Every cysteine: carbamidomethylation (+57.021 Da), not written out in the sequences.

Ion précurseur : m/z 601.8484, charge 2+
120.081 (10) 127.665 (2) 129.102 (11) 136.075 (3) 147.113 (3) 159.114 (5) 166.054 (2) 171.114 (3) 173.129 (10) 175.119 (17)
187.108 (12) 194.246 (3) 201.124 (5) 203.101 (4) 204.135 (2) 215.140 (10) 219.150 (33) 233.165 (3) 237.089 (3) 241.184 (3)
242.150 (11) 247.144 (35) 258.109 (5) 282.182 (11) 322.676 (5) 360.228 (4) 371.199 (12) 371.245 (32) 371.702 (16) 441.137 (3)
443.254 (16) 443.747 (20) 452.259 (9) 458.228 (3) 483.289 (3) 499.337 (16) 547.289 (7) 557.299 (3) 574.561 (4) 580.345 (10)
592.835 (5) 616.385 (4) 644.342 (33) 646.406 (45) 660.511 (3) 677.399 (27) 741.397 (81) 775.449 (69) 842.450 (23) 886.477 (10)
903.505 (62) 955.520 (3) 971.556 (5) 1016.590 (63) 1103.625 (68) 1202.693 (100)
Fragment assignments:
m/z 1202.693: parent
m/z 775.449: y6
m/z 1103.625: y9
m/z 1016.590: y8
m/z 903.505: y7
m/z 646.406: y5
m/z 371.245: y3
m/z 443.747: y7-NH3 2+
m/z 175.119: y1
m/z 499.337: y4
m/z 443.254: y7-H2O 2+
m/z 187.108: b2
m/z 242.150: internal LQ
m/z 282.182: b3-H2O
m/z 120.081: imm. F
m/z 886.477: y7-NH3
m/z 173.129: internal SL-CO
m/z 452.259: y7 2+
m/z 159.114: a2
m/z 201.124: internal SL
m/z 592.835: parent-H2O 2+
m/z 258.109: internal QE
m/z 557.299: b5
m/z 458.228: internal SLQE
Matches: {"VSLQEFKPVR": "99%"}
Modifications: none; Monoisotopic mass: 1201.6819 Da; Share of listed intensity explained: 63%; Cleavages seen: 8 of 9; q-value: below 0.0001; Species: Trichoplusia ni; Observed mass: 1201.682 Da; Residues the ladder does not order: P8-V9

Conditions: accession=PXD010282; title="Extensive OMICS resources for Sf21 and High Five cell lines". Species listed for the study: Spodoptera frugiperda and Trichoplusia ni. Sample details: strain: High Five; material: cells; extract: tryptic peptides, high pH reversed-phase prefractionated; method: MaxQuant Andromeda peak list, HCD FTMS. Peptides were generated by digestion with trypsin. Peaks come from MaxQuant's processed lists, in which most multiply charged fragments are given as 1+.